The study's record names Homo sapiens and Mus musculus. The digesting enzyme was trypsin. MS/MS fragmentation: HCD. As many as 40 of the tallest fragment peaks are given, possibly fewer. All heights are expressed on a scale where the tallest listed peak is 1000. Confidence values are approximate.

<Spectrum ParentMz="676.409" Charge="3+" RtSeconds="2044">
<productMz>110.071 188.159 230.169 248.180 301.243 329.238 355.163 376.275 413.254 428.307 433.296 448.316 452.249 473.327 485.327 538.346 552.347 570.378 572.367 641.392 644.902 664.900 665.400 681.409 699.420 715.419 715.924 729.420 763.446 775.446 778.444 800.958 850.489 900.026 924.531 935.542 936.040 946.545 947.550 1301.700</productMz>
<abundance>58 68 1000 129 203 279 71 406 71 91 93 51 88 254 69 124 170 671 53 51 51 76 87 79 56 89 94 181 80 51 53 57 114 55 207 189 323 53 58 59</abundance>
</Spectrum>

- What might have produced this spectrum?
  (tmt)-VVGSSSK(tmt)PQEPPK(tmt)
Match probability: 0.99

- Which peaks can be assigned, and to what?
  whole tag (230.17); a1 (301.24); b1 (329.24); int PQE (355.16); y1 (376.28); b2 (428.31); y2 (473.33); b3 (485.33); b7(2+) (552.35); y3 (570.38); y7(2+) (641.39); b9(2+) (664.90); b9(2+)+i (665.40); y4-H2O (681.41); y4 (699.42); b10(2+) (729.42); y6 (924.53)